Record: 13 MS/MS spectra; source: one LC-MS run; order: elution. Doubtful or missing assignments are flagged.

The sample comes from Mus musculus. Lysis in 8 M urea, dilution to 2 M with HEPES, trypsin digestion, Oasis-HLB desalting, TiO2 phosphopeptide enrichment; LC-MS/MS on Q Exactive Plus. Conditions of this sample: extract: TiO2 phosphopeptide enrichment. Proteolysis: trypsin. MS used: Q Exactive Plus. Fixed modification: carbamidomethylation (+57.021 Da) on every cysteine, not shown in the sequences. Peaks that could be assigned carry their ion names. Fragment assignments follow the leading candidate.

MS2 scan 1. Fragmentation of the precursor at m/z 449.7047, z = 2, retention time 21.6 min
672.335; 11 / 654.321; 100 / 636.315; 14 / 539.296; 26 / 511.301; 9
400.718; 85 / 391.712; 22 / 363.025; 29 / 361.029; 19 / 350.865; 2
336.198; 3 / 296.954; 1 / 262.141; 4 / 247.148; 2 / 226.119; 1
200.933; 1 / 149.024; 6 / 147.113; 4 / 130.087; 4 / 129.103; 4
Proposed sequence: unassigned

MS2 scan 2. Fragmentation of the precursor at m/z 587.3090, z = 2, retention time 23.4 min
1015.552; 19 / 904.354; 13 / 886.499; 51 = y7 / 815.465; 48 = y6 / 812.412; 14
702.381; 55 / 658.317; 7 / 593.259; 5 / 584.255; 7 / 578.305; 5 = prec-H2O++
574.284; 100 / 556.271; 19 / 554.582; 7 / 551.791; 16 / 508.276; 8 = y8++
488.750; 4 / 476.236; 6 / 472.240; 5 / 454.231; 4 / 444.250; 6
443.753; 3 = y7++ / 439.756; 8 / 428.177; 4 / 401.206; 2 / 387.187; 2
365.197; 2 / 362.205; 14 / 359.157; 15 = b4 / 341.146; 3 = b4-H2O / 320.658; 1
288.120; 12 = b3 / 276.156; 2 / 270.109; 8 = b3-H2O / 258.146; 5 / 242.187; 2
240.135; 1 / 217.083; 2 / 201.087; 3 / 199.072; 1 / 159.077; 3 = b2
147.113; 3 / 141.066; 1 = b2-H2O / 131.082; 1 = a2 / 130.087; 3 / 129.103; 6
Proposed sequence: SAEAQREARR
Certainty: 35%
Alternatives: none

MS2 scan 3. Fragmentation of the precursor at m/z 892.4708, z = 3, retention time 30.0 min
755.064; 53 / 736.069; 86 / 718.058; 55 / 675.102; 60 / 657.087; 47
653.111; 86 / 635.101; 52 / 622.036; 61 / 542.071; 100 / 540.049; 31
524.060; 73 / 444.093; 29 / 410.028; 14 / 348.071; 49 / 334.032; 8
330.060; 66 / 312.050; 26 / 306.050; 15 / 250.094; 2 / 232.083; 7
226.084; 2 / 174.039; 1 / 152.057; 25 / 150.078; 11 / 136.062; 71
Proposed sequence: no reliable match

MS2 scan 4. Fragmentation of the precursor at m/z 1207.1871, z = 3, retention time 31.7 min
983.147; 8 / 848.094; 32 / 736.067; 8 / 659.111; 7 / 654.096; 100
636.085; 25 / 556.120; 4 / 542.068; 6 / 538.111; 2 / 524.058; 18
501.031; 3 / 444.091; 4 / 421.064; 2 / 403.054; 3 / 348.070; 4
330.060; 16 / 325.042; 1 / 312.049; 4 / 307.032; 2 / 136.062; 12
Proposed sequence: none found

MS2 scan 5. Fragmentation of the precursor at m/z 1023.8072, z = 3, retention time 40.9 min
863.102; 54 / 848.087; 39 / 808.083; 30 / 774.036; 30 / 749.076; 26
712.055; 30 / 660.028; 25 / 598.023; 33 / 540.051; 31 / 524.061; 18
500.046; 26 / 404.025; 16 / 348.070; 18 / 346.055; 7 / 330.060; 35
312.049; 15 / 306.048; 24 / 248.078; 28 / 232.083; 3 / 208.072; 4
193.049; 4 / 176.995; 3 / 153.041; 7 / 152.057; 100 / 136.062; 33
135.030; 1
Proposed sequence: unknown

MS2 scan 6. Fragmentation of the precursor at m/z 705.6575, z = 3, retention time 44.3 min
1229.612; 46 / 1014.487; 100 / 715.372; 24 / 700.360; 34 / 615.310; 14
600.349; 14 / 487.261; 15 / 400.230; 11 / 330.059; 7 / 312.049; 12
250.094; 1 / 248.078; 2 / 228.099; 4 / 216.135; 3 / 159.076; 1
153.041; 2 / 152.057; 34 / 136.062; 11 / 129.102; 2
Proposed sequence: no reliable match

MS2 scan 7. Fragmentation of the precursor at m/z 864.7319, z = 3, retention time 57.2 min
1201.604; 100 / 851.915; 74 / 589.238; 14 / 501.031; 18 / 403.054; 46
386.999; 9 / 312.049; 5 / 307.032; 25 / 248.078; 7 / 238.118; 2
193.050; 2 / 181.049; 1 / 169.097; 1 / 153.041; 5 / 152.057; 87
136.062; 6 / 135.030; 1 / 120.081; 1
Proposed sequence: no confident match

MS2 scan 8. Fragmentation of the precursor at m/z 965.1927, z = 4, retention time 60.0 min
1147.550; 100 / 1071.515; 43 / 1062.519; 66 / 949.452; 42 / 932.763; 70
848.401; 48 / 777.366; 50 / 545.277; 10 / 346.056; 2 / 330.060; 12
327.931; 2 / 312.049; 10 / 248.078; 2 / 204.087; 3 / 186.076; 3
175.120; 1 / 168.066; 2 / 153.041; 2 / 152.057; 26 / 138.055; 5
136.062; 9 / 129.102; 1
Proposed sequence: unassigned

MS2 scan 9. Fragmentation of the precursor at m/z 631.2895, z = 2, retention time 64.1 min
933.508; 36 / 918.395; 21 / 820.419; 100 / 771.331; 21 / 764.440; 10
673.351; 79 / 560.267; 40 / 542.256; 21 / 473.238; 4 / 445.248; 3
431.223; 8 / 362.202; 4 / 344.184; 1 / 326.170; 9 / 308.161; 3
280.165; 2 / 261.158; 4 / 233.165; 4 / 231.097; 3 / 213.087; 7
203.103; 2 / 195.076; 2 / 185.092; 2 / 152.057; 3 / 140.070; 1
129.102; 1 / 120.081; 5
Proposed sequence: unidentified

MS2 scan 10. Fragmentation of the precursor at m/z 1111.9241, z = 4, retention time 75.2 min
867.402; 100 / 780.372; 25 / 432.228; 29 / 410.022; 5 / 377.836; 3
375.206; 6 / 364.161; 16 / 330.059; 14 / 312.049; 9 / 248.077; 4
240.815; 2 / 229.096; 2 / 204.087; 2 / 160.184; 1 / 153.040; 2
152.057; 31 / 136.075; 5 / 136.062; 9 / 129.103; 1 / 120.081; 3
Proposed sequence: no confident match

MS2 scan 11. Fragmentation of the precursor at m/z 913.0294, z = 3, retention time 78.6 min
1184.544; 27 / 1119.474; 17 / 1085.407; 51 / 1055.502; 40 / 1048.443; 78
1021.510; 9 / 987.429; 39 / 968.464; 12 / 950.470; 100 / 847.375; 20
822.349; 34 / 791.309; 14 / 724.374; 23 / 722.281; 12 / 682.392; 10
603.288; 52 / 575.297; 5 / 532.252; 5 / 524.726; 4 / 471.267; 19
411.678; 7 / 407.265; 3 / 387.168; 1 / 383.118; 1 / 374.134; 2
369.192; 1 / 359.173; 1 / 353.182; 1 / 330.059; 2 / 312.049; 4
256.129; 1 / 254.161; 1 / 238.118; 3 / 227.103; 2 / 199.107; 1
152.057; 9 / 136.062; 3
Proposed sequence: unassigned

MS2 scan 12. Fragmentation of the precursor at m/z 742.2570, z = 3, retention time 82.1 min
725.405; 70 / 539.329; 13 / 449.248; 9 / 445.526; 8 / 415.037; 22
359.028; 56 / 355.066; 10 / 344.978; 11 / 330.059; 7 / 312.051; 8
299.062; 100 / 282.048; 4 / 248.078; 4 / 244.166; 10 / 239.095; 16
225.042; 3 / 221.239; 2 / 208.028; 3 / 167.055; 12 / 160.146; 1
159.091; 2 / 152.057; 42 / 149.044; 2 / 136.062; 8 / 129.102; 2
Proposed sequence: unidentified

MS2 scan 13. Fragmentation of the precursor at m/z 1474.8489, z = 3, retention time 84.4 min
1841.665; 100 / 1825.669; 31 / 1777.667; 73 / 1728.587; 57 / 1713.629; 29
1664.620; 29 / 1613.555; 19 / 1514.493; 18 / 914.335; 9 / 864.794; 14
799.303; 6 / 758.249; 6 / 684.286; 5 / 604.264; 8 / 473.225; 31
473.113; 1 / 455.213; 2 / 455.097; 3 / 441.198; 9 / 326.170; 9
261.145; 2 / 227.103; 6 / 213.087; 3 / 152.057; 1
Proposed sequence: no peptide assigned